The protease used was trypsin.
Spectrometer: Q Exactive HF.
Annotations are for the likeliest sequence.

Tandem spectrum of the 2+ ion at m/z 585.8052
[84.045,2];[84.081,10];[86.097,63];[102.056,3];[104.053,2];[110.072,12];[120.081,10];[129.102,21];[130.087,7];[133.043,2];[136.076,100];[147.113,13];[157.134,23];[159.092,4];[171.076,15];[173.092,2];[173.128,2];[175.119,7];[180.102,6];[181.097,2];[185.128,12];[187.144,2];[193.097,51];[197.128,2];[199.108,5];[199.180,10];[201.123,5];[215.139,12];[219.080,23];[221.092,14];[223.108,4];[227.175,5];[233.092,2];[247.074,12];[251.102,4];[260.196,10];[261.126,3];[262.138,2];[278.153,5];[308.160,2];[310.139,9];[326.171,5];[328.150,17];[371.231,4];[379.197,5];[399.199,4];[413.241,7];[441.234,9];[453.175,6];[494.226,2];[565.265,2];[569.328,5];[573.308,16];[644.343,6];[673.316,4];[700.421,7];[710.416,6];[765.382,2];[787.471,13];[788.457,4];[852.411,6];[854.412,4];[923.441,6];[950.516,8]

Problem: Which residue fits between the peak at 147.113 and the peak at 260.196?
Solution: Delta = 113.083; match: leucine or isoleucine (L/I) (residue mass 113.084).

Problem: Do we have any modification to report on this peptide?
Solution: No, none to report.

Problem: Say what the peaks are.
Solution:
84.045,Imm-E-H2O
84.081,Imm-K-NH3
86.097,Imm-L/I
102.056,Imm-E
129.102,y1-H2O+
130.087,y1-NH3+
136.076,Imm-Y
147.113,y1+
173.128,int. SI-CO
181.097,int. PT-H2O
193.097,a2+
199.108,int. PT
201.123,int. SI
221.092,b2+
223.108,int. YS-CO
233.092,int. YS-H2O
251.102,int. YS
260.196,y2+
310.139,int. PTE-H2O
328.150,int. PTE
371.231,y3-H2O+
441.234,int. IPTE
453.175,b4-H2O+
569.328,y5-H2O+
700.421,y6+
950.516,y8+

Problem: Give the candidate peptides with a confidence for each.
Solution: GYYSIPTEIK (0.98)

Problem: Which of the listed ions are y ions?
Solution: y1, y2, y6 and y8.

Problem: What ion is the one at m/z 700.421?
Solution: Ion y6+ is the peak at m/z 700.421: the last 6 residues (IPTEIK), charge 1+.

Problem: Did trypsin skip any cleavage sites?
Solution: No missed sites.

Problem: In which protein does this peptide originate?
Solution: Peptidase S9 prolyl oligopeptidase catalytic domain-containing protein (DPMN_096337, A0A9D4R4M7), residues 379 to 388.